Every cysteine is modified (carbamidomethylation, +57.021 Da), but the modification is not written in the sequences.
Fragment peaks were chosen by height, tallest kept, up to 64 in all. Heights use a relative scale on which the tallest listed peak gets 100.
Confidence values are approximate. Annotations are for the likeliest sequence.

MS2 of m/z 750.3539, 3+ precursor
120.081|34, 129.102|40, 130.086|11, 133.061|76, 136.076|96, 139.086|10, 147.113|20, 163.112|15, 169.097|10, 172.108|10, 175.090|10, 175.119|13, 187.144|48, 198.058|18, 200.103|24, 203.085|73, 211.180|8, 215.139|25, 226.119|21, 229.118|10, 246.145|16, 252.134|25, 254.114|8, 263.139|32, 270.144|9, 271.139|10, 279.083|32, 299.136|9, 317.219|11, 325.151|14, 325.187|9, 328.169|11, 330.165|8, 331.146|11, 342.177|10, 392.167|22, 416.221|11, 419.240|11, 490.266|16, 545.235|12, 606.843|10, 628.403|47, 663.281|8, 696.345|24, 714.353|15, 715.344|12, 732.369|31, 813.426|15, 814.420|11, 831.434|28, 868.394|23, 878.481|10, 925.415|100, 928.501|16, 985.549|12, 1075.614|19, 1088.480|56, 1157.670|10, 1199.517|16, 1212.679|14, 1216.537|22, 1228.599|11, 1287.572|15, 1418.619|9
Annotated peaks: 263.139 (y2), 419.240 (y3), 696.345 (y5), 868.394 (y7), 925.415 (y8), 1088.480 (y9), 1216.537 (y10), 1287.572 (y11), 1418.619 (y12), 200.103 (b2), 271.139 (b3), 342.177 (b4), 732.369 (b8), 831.434 (b9), 1199.517 (y10-NH3), 254.114 (b3-NH3), 325.151 (b4-NH3), 545.235 (b6-NH3), 714.353 (b8-H2O), 715.344 (b8-NH3), 813.426 (b9-H2O), 172.108 (a2), 175.090 (internal MA-CO), 203.085 (internal MA), 331.146 (internal MAQ), 120.081 (F immonium), 136.076 (Y immonium)
Hits:
1. QAAAYGLGVMAQYGGDNYRPF (confident)
Modifications: none; Mass error: +1.2 ppm; Matched intensity: 52%; Bonds covered: 13 of 20; Source protein: Importin-5 (IPO5, O00410); Precursor neutral mass: 2248.040 Da; Cleavage: one end was not made by the enzyme; Order not fixed by the main ion series: Q1-A2, Y5-G8, G15-D16, N17-Y18, P20-F21

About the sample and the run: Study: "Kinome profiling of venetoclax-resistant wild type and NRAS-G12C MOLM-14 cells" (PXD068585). Taxon: Homo sapiens. The study asks how acute myeloid leukemia cells become resistant to venetoclax and gilteritinib, with RAS pathway stimulation as the suspected cause. Kinome profiling by multiplexed kinase inhibitor bead enrichment compared MOLM-14 cells with wild type or G12C-mutant NRAS, either treatment-naive or venetoclax resistant. The proteins had been digested by trypsin. Mass spectrometer Q Exactive HF, fragmentation HCD.